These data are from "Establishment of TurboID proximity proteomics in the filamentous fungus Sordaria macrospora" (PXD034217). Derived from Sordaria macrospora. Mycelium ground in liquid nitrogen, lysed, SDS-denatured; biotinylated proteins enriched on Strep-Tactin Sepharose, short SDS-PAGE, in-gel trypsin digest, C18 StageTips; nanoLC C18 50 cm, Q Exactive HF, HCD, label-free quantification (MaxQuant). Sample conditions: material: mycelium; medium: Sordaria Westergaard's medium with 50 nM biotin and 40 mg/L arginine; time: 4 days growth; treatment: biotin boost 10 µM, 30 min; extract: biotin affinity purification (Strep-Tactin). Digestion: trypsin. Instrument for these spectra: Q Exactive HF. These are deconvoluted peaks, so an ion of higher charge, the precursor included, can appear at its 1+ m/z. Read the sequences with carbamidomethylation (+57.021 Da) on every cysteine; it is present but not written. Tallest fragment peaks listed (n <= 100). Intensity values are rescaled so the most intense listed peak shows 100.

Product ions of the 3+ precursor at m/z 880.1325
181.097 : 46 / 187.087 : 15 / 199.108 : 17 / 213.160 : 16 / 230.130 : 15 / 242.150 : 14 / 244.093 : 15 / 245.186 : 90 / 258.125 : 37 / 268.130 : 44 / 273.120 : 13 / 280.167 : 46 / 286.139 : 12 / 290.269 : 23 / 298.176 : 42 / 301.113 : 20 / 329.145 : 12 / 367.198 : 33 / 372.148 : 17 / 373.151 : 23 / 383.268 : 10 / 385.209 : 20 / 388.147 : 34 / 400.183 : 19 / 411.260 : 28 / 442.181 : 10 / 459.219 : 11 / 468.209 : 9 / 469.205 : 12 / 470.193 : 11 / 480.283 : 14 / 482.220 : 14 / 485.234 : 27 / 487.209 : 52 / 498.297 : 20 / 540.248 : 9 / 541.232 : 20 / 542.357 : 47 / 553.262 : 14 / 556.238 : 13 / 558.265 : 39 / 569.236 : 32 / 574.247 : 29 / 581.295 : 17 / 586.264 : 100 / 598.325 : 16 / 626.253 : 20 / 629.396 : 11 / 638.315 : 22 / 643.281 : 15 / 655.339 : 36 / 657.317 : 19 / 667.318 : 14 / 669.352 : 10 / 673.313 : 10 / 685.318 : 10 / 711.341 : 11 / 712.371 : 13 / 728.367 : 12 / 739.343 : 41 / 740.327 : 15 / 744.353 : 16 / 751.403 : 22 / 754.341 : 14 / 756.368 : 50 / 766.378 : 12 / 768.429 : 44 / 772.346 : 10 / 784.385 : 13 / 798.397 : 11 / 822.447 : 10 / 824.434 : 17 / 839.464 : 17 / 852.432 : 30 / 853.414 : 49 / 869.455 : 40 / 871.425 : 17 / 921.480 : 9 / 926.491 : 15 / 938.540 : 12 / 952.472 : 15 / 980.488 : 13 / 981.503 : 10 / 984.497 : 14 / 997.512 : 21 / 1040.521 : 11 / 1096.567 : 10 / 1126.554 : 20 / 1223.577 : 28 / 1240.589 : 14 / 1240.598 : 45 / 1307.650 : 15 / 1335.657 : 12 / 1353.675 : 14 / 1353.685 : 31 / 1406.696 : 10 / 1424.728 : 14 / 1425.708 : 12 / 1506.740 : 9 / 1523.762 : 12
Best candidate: AWDNVGLLQENIAVSGQDVSPTVLL, very strong, 99%
PTMs: none
Formula: C117H188N30O39
Monoisotopic mass: 2637.3650 Da
Error: +4.0 ppm
Intensity explained: 51%
Bond coverage: 14 of 24
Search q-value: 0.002
Observed mass: 2637.376 Da
Order not shown by the fragments: A1-W2, N4-V5, V14-V19, P21-V23
Marked peaks:
  230.130 a2
  245.186 y2
  258.125 b2
  268.130 SPT-H2O internal
  273.120 SGQ internal
  280.167 PTV-H2O internal
  286.139 SPT internal
  298.176 PTV internal
  301.113 GQD internal
  329.145 DNV internal
  373.151 b3
  383.268 VGLL internal
  385.209 VSPT internal
  388.147 SGQD internal
  400.183 GQDV internal
  411.260 PTVL internal
  485.234 LQEN internal
  542.357 y5
  558.265 a5
  569.236 b5-NH3
  586.264 b5
  626.253 b6-NH3
  629.396 y6
  643.281 b6
  739.343 b7-NH3
  756.368 b7
  852.432 b8-NH3
  869.455 b8
  980.488 b9-NH3
  997.512 b9
  1126.554 b10
  1223.577 b11-NH3
  1240.598 b11
  1335.657 b12-H2O
  1353.675 b12
  1406.696 b13-H2O
  1424.728 b13
  1506.740 b14-NH3